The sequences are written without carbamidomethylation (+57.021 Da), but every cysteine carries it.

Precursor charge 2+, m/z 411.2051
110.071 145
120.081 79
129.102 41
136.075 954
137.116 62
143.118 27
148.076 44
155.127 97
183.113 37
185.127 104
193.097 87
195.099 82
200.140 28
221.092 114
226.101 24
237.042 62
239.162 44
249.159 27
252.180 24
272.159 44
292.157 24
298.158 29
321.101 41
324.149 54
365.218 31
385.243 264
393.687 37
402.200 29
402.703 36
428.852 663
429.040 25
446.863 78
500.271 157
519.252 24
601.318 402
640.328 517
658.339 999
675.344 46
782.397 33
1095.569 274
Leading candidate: YGTDLSR(+10)
How sure: 0.99
Modified residues: a heavy SILAC label on R7; Measured neutral mass: 820.396 Da
Fragment assignments: 136.075 = imm(Y), 185.127 = y1, 193.097 = a2, 221.092 = b2, 272.159 = y2, 292.157 = y5-H2O++, 385.243 = y3, 402.200 = parent-H2O++, 500.271 = y4, 601.318 = y5, 640.328 = y6-H2O, 658.339 = y6

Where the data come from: The sample was sourced from Homo sapiens. Recorded for this sample: strain: Jurkat T cells with heavy-labelled Raji B cells; material: PD-1-OST affinity-purified complexes from cell lysate; extract: Strep-Tactin affinity purification. The peptides result from digestion with trypsin. MS used: Orbitrap Fusion Lumos. The peak lists were processed by MaxQuant, which moves fragments of known charge to their 1+ m/z.